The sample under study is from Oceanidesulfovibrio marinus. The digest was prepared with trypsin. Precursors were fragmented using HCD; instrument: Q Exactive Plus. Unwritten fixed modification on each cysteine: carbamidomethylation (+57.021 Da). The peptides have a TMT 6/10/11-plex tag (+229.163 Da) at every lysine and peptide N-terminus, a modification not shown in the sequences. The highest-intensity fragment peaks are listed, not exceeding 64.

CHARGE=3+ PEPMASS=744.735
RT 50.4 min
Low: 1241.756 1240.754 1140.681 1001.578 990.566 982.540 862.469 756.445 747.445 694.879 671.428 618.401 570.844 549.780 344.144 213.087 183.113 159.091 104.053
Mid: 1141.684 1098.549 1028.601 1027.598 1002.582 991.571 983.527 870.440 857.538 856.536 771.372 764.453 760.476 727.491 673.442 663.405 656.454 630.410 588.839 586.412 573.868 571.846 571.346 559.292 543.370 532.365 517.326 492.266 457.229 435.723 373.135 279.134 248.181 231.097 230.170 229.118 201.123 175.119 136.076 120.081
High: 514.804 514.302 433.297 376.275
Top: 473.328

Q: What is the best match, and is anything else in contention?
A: AEEPDVLDLDAATMVGK
Probability: 99%
Other contenders: none

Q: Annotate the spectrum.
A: y1 376.275, y2 433.297, y3 532.365, y4 663.405, y5 764.453, b3 559.292, b5 771.372, b6 870.440, b7 983.527, b8 1098.549, int(DLD) 344.144, int(LDLD) 457.229, Imm-M 104.053, whole tag 230.170
Looks chimeric with: SLILAENGLVTESSLPK, charge 3, m/z 743.78; its peaks: y2 473.328, b3 543.370, y3 586.412, b4 656.454, y4 673.442, b5 727.491, y5 760.476, b6 856.536, y7 990.566, b8 1027.598, b9 1140.681